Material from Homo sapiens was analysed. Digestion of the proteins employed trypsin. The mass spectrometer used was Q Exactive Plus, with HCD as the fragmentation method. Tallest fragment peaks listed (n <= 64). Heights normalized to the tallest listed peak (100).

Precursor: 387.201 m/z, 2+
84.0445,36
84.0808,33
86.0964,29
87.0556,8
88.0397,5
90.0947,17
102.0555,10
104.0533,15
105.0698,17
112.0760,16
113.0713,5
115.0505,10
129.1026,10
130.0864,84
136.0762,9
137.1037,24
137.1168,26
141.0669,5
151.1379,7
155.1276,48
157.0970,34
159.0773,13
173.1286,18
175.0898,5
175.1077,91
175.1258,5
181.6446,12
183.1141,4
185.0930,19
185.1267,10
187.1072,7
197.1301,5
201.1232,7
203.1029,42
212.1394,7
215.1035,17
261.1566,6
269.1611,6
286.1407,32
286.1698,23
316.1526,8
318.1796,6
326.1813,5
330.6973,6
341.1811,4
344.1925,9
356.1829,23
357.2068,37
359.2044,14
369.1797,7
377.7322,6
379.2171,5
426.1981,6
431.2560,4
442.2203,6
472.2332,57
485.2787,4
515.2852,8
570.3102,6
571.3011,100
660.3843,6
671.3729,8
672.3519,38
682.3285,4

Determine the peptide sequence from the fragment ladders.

The precursor, m/z 387.201 with charge state 2+, has neutral mass 772.387 Da.

For the y series, read from the C-terminus and start from water plus a proton (19.018):
y1 155.1276: +136.1098 = K(+8.01)
y2 286.1698: +131.0422 = M
y3 357.2068: +71.0370 = A
y4 472.2332: +115.0264 = D
y5 571.3011: +99.0679 = V
y6 672.3519: +101.0508 = T
Gap from the last y ion to MH+: 101.04 = T

With a calculated mass of 772.388 Da, TTVDAMK[+8.0142] is the matched peptide.

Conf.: confident
Fragment assignments: immonium D at 88.04; immonium M at 104.05; y1-H2O+ at 137.12; y1+ at 155.13; int TV-CO at 173.13; a2+ at 175.11; int TV-H2O at 183.11; b2-H2O+ at 185.09; int VD-CO at 187.11; int TV at 201.12; b2+ at 203.10; int VD at 215.10; int VDA at 286.14; y2+ at 286.17; int TVD at 316.15; y3+ at 357.21; y4+ at 472.23; y5+ at 571.30; y6+ at 672.35